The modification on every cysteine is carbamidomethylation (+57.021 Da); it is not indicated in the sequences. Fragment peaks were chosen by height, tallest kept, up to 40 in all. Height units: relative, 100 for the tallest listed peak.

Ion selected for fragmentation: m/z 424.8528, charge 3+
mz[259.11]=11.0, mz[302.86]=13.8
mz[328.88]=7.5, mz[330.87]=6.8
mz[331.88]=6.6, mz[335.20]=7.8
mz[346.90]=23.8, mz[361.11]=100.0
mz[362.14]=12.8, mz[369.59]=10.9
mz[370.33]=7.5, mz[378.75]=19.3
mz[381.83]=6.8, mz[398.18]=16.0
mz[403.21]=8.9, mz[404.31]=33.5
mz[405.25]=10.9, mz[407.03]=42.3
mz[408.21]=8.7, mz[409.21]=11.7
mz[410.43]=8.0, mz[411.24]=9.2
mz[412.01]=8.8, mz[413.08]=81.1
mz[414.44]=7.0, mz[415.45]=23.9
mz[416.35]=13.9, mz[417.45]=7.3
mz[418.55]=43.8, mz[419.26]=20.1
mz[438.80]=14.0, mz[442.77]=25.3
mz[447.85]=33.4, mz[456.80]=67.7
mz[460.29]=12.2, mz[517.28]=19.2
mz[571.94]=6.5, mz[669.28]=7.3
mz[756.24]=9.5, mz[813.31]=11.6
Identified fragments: 361.11 y3 +GER | 460.29 y4 +V | 517.28 y5 +G | 259.11 y5²⁺ | 302.86 y6²⁺ +S | 669.28 b6 | 335.20 b6²⁺ | 756.24 b7 +S | 378.75 b7²⁺ | 813.31 b8 +G | 407.03 b8²⁺ | 456.80 b9²⁺ +V | 369.59 b7-H2O²⁺ | 398.18 b8-H2O²⁺ | 447.85 b9-H2O²⁺ | 362.14 y3 isotope
Leading candidate: GDHEETSGVGER (90%)
Molecular formula: C49H77N17O23; Precursor mass error: -1.0 ppm; Explained intensity: 50%; Cleavages seen: 4 of 11; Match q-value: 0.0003; Neutral mass: 1271.537 Da; Specificity: one end was not made by the enzyme

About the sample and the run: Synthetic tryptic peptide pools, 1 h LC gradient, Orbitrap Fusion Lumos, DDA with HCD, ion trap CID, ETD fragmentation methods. Conditions of this sample: run type: standard; material: synthetic tryptic peptide pool. Note that fragmentation was by CID. Fragment tolerance: 0.5 m/z. Origin: chemical peptide synthesis.